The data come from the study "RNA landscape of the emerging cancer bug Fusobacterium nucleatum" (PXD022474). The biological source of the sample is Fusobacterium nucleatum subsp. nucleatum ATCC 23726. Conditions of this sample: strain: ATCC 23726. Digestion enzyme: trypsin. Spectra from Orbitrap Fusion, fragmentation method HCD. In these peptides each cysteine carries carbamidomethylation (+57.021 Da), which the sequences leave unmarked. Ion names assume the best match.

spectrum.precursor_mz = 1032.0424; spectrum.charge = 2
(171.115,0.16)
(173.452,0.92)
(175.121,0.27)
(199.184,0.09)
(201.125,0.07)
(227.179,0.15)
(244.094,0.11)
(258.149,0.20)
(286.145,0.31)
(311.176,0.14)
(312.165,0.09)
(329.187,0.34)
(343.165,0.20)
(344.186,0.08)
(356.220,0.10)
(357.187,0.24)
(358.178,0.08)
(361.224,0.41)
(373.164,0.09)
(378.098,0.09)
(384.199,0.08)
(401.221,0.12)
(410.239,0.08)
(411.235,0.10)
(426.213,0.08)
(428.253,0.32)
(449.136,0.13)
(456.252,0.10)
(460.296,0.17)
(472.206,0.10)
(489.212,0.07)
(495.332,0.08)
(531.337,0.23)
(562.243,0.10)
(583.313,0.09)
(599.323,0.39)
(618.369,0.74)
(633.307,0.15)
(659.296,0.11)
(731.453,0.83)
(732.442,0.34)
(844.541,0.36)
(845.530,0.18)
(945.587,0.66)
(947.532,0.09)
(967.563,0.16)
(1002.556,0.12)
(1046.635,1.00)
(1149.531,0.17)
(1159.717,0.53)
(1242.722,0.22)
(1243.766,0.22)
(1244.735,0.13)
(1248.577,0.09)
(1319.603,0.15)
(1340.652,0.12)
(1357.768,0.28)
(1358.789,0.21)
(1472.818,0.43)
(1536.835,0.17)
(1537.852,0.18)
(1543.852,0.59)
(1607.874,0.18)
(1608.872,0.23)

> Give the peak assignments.
1046.635 [y10], 731.453 [y7], 618.369 [y6], 945.587 [y9], 1543.852 [y15-64], 1159.717 [y11], 1472.818 [y14-64], 361.224 [y3], 844.541 [y8], 428.253 [a5], 286.145 [b3], 175.121 [y1], 1608.872 [y15 iso1], 531.337 [y5], 258.149 [a3], 343.165 [b4], 1607.874 [y15], 1536.835 [y14], 460.296 [y4], 171.115 [b2], 227.179 [II internal], 244.094 [AN[+0.9840]G internal], 456.252 [b5], 199.184 [II-28 internal], 201.125 [IS internal]

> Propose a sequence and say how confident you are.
{"VAN[+0.9840]GIADDM[+15.9949]LTTIISAVSVR": "90%", "VAN[+0.9840]GIADDM[+15.9949]LTTILSAVSVR": "5%"}
These differ only by I and L, which have the same mass.